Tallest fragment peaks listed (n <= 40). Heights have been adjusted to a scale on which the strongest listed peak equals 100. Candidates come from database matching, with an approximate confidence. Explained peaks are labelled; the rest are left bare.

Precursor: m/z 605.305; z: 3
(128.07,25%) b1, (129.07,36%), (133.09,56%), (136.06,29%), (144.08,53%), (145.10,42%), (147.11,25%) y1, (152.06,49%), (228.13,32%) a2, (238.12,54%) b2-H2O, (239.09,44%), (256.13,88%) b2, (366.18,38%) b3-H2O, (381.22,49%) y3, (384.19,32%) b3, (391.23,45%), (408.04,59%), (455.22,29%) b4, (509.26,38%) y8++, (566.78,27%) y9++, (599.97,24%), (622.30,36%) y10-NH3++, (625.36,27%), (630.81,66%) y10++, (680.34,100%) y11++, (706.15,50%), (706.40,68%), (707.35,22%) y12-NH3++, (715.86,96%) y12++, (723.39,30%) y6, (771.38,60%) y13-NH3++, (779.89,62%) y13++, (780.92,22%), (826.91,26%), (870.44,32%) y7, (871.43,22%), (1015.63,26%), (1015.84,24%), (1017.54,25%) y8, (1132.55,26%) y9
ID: (fo)-VQQAVQDFFGREPHK [85%]
Monoisotopic mass: 1812.8907 Da
Explained intensity: 59%
Backbone bonds with an ion: 11 of 14
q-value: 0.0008

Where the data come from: Sample from Caulobacter vibrioides NA1000. The protease used was trypsin. The instrument in this experiment was Q Exactive; ions were fragmented by HCD.